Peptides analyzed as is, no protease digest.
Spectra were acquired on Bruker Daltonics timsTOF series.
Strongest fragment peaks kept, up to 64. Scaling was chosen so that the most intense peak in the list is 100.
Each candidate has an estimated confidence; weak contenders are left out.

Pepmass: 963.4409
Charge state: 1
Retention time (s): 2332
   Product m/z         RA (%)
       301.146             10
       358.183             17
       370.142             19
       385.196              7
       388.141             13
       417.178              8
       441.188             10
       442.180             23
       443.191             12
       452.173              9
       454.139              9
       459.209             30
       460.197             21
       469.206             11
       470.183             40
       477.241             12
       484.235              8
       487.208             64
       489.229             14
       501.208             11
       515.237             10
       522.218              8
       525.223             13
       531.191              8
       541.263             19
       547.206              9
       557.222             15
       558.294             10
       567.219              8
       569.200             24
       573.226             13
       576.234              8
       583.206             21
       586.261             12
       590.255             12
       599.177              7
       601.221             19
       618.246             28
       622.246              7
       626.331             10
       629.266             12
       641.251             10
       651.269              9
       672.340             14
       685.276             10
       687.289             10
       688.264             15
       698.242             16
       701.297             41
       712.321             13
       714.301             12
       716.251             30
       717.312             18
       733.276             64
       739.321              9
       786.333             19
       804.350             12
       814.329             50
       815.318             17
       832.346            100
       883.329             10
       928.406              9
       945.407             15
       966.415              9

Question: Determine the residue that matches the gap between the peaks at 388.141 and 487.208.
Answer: The step is 99.067; valine (V) has residue mass 99.068 and matches it.

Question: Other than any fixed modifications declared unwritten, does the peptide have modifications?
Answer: None.

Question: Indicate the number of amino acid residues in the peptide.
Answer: The peptide is 9 residues long.

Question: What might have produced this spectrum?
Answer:
1. GESNVMDVL, probability 99%

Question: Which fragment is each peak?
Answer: 301.146 is int(SNV), 388.141 is b4, 459.209 is a5, 469.206 is b5-H2O, 470.183 is b5-NH3, 477.241 is y4, 487.208 is b5, 558.294 is y5-H2O, 590.255 is a6, 601.221 is b6-NH3, 618.246 is b6, 672.340 is y6-H2O, 716.251 is b7-NH3, 733.276 is b7, 804.350 is a8, 814.329 is b8-H2O, 815.318 is b8-NH3, 832.346 is b8, 945.407 is prec-H2O